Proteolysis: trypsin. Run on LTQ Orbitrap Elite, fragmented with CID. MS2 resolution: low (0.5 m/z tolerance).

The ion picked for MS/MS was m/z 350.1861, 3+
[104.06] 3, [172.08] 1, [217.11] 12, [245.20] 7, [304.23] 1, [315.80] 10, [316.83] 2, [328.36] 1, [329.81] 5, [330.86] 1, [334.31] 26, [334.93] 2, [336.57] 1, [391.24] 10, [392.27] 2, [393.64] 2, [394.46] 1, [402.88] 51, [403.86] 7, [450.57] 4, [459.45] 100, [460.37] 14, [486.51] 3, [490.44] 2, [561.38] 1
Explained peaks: {"y3": 391.24, "y5": 561.38, "y7 2+": 402.88, "y8 2+": 459.45, "b2": 245.20, "b6 2+": 329.81, "a2": 217.11, "y3 isotope": 392.27}
What it could be:
  MLDKAVSER 0.99
Mods: none; Molecular formula: C43H77N13O15S; Explained intensity: 70%; Source protein: Histone acetyltransferase p300 (EP300, Q09472); Location: 1470-1478; Organism: Homo sapiens